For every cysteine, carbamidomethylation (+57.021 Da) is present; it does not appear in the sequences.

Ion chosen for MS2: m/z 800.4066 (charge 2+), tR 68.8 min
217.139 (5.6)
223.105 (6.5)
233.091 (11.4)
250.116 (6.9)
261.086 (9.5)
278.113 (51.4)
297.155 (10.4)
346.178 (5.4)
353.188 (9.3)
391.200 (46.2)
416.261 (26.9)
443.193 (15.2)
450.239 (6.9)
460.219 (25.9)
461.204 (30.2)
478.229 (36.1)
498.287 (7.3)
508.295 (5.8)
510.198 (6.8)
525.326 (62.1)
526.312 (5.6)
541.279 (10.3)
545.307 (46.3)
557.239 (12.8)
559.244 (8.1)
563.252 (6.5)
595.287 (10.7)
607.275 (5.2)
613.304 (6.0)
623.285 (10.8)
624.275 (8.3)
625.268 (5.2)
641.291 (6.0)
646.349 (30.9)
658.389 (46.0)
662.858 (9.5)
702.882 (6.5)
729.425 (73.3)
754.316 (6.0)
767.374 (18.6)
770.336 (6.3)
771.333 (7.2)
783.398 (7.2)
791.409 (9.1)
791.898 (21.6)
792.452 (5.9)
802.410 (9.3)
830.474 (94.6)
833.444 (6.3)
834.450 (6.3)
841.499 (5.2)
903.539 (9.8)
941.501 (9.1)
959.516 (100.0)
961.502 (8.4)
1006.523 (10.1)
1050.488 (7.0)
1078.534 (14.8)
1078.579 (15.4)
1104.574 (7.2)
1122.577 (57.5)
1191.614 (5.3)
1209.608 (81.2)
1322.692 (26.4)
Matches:
1. YNLSYETALEQLR	confident, 99%
Molecular formula: C71H110N18O24
Calculated monoisotopic mass: 1598.7940 Da
Matched intensity: 64%
Bonds covered: 9 of 12
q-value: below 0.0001
Precursor neutral mass: 1598.799 Da
Order taken from the database: Y1-N2, Q11-R13
Matched peaks:
416.261 → y3 +QLR
545.307 → y4 +E
658.389 → y5 +L
729.425 → y6 +A
830.474 → y7 +T
959.516 → y8 +E
1122.577 → y9 +Y
1209.608 → y10 +S
1322.692 → y11 +L
278.113 → b2 +YN
391.200 → b3 +L
478.229 → b4 +S
641.291 → b5 +Y
770.336 → b6 +E
941.501 → y8-H2O
1104.574 → y9-H2O
261.086 → b2-NH3
460.219 → b4-H2O
461.204 → b4-NH3
623.285 → b5-H2O
250.116 → a2

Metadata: Sample organism: Adineta vaga. Sample conditions: material: whole animal soluble protein extract. Digested with trypsin. Mass spectrometer used: timsTOF Pro.